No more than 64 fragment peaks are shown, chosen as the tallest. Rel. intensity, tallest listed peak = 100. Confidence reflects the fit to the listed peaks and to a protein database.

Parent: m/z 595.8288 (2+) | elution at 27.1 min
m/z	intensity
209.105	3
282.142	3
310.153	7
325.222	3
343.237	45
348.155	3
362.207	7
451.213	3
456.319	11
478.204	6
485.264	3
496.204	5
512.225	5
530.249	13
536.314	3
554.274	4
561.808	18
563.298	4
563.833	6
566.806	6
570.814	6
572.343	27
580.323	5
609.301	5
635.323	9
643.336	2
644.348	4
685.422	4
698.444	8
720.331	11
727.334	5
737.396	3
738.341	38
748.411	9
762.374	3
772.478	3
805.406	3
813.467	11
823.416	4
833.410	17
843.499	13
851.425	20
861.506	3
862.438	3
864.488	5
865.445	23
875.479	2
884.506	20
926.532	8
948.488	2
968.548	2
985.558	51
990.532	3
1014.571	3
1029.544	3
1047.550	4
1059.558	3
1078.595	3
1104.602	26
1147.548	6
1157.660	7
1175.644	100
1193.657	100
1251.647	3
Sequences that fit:
#1 ISM[Oxidation]ASIPLTNK (prob. 0.90)
Elemental formula: C51H91N13O17S
Monoisotopic mass: 1189.6377 Da
From protein: NADH dehydrogenase subunit G (SAMN05444388_101710, A0A1M6QB21)
Protein positions: 329-339
Species: Flavobacterium johnsoniae
Neutral mass: 1189.643 Da
Residues the ladder does not order: I1-S2, A4-S5, P7-L8, T9-K11
Assignments: 348.155 -> b3+ | 362.207 -> y3+ | 563.833 -> parent-CH4SO++ | 572.343 -> y5+ | 685.422 -> y6+ | 843.499 -> y8+ | 926.532 -> y9-CH4SO+ | 990.532 -> y9+ | 1059.558 -> y10-H2O+

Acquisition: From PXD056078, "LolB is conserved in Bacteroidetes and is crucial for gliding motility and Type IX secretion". Sample source (organism): Flavobacterium johnsoniae. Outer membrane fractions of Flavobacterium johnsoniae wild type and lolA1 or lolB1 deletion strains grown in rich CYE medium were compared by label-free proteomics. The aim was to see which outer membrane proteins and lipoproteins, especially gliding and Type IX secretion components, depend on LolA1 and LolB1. Proteins were cut into peptides with trypsin. The spectra were recorded on timsTOF Pro.